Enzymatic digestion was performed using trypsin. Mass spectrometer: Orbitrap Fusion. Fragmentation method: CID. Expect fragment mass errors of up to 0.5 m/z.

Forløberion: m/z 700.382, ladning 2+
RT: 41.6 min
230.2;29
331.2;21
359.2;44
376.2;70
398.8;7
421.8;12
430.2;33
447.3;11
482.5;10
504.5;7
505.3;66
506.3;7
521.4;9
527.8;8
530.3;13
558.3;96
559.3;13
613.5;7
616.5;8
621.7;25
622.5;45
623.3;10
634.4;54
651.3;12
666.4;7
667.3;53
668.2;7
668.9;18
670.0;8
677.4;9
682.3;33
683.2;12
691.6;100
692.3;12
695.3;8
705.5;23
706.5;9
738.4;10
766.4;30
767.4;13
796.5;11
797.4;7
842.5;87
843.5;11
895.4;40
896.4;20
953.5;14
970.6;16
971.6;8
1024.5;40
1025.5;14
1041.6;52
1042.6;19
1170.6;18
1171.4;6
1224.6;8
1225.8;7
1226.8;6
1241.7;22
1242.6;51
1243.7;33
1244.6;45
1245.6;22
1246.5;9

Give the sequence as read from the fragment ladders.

The precursor appears at m/z 700.382 with charge 2+; its neutral mass is 1398.749 Da.

For the y series, read from the C-terminus and start from water plus a proton (19.018):
y1 376.2: +357.2 = K(+229.16)
y2 505.3: +129.1 = E
y3 634.4: +129.1 = E
y4 705.5: +71.1 = A
y5 842.5: +137.0 = H
y6 970.6: +128.1 = Q
y7 1041.6: +71.0 = A
Step from the last y ion to MH+: 358.2 = E with the terminal +229.16

Starting from a proton (1.007), the b series reads from the N-terminus:
b1 359.2: +358.2 = E with the terminal +229.16
b2 430.2: +71.0 = A
b3 558.3: +128.1 = Q
b4 695.3: +137.0 = H
b5 766.4: +71.1 = A
b6 895.4: +129.0 = E
b7 1024.5: +129.1 = E
Interval from the last b ion to the full peptide (MH+ less H2O): 357.2 = K(+229.16)

The peptide in the match is [TMT6plex]-EAQHAEEK[TMT6plex], at 1398.751 Da by calculation.

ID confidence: 99%
Fragment assignments: a1 = 331.2; b1 = 359.2; y1 = 376.2; y5^2 = 421.8; b2 = 430.2; y2 = 505.3; y2 isotope = 506.3; y7^2 = 521.4; a3 = 530.3; b3 = 558.3; b3 isotope = 559.3; y3-18 = 616.5; y3 = 634.4; b4-18 = 677.4; prec-18^2 = 691.6; b4 = 695.3; y4 = 705.5; y4 isotope = 706.5; a5 = 738.4; b5 = 766.4; b5 isotope = 767.4; y5 = 842.5; y5 isotope = 843.5; b6 = 895.4; b6 isotope = 896.4; y6-17 = 953.5; y6 = 970.6; y6 isotope = 971.6; b7 = 1024.5; b7 isotope = 1025.5; y7 = 1041.6; y7 isotope = 1042.6